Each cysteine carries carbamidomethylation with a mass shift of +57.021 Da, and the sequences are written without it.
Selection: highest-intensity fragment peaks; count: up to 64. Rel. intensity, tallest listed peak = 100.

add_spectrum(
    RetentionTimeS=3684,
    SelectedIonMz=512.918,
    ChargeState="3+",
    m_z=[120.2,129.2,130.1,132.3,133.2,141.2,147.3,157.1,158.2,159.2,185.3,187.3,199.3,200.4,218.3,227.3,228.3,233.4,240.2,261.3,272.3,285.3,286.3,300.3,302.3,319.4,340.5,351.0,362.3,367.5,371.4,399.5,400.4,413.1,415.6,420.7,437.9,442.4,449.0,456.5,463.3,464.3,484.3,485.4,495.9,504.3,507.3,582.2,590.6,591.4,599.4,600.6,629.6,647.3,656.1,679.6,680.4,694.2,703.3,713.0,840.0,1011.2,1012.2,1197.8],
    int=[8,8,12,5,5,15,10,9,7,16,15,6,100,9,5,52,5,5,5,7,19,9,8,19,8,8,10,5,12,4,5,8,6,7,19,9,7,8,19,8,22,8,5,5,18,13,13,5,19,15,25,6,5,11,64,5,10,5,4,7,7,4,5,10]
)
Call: MAHNAGAAAAAGTHSAK (0.99)
PTMs: none
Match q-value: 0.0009
Protein match: AT-rich interactive domain-containing protein 1B (ARID1B, Q8NFD5)
Position in protein: 84-100
Protein's organism: Homo sapiens
Peaks accounted for:
129.2 → y1-H2O
130.1 → y1-NH3
147.3 → y1
185.3 → b2-H2O
218.3 → y2
340.5 → b3
362.3 → y13³⁺
442.4 → y4
590.6 → y14-H2O²⁺
599.4 → y14²⁺
1197.8 → y14

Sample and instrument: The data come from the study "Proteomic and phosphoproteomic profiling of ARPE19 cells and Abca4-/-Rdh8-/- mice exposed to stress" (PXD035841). Species in the dataset: Homo sapiens and Mus musculus. Experimental condition: genotype: Abca4-/-Rdh8-/- double knockout; material: retina. The proteins had been digested by trypsin. MS2 spectra: HCD, acquired on Orbitrap Fusion Lumos. Low-resolution MS/MS; allow 0.5 m/z on fragment masses.